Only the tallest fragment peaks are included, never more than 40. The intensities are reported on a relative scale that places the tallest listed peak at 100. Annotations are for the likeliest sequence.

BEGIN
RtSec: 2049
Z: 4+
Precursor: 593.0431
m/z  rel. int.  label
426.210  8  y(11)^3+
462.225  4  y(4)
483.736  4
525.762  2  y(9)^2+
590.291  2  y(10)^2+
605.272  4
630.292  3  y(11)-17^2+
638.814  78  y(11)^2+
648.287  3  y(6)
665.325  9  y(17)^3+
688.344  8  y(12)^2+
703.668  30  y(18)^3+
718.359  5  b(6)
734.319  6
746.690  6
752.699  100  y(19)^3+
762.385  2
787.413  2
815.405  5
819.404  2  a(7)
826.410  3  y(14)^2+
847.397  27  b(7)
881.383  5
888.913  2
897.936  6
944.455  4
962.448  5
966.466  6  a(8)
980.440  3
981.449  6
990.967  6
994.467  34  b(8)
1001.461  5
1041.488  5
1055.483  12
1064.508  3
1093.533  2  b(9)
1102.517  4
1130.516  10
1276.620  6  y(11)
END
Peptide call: IFDRADEFVPERFVGEEGEK (confidence 99%)
Monoisotopic mass: 2368.1335 Da | Precursor error: +4.1 ppm | Matched intensity: 76% | Bond coverage: 11 of 19 | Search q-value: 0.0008 | Measured neutral mass: 2368.143 Da

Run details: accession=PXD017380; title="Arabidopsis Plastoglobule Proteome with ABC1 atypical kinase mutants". The sample is from Arabidopsis thaliana. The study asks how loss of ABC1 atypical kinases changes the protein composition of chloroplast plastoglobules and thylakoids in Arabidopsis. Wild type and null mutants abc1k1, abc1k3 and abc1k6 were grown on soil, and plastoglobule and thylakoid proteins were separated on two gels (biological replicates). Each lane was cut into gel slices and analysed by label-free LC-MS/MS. Recorded for this sample: strain: Col-0; time: 2.5 weeks growth; medium: soil, 16 hour photoperiod. The sample was digested using trypsin. The spectra were recorded on Q Exactive.